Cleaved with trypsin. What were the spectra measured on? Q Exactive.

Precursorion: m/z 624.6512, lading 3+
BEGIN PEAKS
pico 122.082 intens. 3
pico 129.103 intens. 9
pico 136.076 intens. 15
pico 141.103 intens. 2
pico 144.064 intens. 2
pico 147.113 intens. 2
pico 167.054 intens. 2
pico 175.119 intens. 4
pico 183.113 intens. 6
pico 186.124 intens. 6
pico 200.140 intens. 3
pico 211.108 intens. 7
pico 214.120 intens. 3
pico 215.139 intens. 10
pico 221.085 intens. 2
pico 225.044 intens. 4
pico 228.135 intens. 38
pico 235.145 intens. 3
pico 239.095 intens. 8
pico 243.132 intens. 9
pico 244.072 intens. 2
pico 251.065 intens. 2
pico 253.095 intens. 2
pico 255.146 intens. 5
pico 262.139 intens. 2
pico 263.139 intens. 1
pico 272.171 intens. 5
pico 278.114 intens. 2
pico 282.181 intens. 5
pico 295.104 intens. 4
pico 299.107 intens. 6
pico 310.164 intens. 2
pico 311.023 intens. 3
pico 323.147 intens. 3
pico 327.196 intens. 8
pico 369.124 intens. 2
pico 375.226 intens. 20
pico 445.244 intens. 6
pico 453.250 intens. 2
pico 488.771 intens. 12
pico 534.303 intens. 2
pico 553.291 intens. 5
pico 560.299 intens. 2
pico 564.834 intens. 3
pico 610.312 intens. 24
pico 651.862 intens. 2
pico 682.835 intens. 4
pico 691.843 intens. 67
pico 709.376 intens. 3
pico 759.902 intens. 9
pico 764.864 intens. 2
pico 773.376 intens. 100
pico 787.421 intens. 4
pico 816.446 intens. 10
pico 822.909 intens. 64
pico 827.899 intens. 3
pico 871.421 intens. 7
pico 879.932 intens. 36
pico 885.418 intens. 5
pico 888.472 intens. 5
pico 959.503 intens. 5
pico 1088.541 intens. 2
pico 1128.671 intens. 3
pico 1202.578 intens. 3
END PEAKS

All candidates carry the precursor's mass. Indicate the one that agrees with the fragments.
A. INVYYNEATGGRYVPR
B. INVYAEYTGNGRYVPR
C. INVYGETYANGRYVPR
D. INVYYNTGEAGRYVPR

A - INVYYNEATGGRYVPR.

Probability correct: 0.99
Fragment assignments: 773.376 -> y13^2; 691.843 -> y12^2; 822.909 -> y14^2; 228.135 -> b2; 879.932 -> y15^2; 610.312 -> y11^2; 136.076 -> imm(Y); 488.771 -> y9^2; 211.108 -> b2-NH3; 871.421 -> y15-NH3^2; 186.124 -> y3^2; 272.171 -> y2; 888.472 -> y8-NH3; 553.291 -> y10^2; 255.146 -> y2-NH3; 959.503 -> y9-NH3; 787.421 -> y7-NH3; 682.835 -> y12-H2O^2; 175.119 -> y1; 200.140 -> a2; 235.145 -> VY-CO internal; 214.120 -> NV internal; 1088.541 -> y10-NH3; 764.864 -> y13-NH3^2; 534.303 -> y4; 278.114 -> YN internal; 453.250 -> y8^2; 263.139 -> VY internal